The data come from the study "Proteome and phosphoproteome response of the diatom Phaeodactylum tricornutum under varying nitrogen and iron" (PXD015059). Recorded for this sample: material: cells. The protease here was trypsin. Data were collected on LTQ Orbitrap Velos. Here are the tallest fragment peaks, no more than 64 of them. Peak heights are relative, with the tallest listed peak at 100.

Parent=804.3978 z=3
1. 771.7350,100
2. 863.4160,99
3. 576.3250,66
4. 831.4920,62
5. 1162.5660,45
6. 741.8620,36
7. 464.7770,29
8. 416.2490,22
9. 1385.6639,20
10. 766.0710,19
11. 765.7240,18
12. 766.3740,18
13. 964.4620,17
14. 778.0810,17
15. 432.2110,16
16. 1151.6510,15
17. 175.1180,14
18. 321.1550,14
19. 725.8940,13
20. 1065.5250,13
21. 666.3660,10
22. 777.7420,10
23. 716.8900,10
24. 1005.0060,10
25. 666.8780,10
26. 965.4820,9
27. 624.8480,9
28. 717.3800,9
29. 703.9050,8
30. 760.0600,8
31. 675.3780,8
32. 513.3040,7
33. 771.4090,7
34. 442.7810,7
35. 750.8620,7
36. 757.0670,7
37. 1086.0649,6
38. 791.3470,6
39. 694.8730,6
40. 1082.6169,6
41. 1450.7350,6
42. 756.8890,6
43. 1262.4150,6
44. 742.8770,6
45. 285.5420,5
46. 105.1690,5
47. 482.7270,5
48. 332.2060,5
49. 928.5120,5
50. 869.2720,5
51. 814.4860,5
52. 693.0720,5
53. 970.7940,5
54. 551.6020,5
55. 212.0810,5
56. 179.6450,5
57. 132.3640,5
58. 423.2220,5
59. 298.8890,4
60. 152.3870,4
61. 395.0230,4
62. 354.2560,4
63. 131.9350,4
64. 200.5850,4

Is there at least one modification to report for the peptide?
Yes, modified as follows: an iTRAQ 8-plex tag on the N-terminus and phosphorylation on S9.

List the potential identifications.
[iTRAQ8plex]-TRTPAPPGS[Phospho]PTTPSSSSTAAR (prob. 99%)

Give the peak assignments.
175.12 y1; 332.21 b3^2; 416.25 b5^2; 432.21 y9^2; 464.78 b6^2; 513.30 b7^2; 576.33 b9-H3PO4^2; 624.85 b10-H3PO4^2; 675.38 b11-H3PO4^2; 725.89 b12-H3PO4^2; 741.86 y16-H3PO4^2; 771.74 precursor-H3PO4^3; 831.49 b5; 863.42 y9; 964.46 y10; 1082.62 b8; 1151.65 b9-H3PO4; 1162.57 y12; 1385.66 y15-H3PO4

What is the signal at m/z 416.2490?
The signal at m/z 416.2490 corresponds to b5^2, namely the first 5 residues (TRTPA), charge 2+.

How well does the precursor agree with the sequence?
-3.3 ppm, based on a calculated m/z of 804.4005.